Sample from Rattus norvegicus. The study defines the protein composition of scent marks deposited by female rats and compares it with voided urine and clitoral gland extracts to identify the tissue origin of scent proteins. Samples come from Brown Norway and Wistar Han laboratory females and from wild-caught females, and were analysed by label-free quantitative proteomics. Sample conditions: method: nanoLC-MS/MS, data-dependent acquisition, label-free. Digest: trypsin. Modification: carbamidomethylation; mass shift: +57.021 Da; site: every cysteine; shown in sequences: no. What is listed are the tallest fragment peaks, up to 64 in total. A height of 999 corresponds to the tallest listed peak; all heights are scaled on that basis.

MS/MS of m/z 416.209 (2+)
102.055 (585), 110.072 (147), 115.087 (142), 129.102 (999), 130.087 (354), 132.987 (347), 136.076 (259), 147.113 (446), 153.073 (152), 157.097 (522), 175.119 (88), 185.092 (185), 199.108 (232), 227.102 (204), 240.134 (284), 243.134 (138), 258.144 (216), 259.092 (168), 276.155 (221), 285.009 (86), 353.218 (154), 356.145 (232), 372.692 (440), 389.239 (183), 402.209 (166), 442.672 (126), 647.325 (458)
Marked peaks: 147.113: y_1+, 276.155: y_2+, 389.239: y_3+, 647.325: y_5+, 372.692: y_6++, 185.092: b_2+, 129.102: y_1-H2O+, 130.087: y_1-NH3+, 258.144: y_2-H2O+, 157.097: a_2+, 199.108: internal-PE-CO, 227.102: internal-PE, 243.134: internal-EL, 259.092: internal-EE, 356.145: internal-PEE, 102.055: imm(E)
Candidate sequences:
1) SPEELEK	80%
2) SPEEIEK	20%
Observed mass: 830.403 Da